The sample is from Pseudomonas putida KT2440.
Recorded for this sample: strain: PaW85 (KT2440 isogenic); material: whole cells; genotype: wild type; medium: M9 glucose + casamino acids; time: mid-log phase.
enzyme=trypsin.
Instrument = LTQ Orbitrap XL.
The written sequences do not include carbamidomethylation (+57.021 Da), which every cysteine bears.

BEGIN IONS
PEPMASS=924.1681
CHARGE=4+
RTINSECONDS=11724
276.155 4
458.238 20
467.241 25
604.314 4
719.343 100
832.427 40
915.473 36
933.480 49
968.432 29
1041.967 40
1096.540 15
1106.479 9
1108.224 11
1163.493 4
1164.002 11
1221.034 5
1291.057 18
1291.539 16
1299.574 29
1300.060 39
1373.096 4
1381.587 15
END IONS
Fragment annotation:
276.16,y(2)+
968.43,y(16)++
1041.97,y(17)++
1106.48,y(18)++
1163.49,y(19)++
1299.57,y(22)++
604.31,b(6)+
719.34,b(7)+
832.43,b(8)+
933.48,b(9)+
467.24,b(9)++
1096.54,b(10)+
1291.06,y(22)-NH3++
915.47,b(9)-H2O+
458.24,b(9)-H2O++
1164.00,y(19)++ iso1
Call: RAAYAADITYGTNNEFGFDYLRDNMAFSQDEK (prob. 0.90)
Mods: none
Calculated mass: 3692.6478 Da
Precursor mass error: -1.2 ppm
Explained intensity: 83%
Backbone bonds with an ion: 10 of 31
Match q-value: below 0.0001
Source protein: Protein translocase subunit SecA (secA, Q88N69)
Residues: 167-198
Protein's organism: Pseudomonas putida
Precursor neutral mass: 3692.643 Da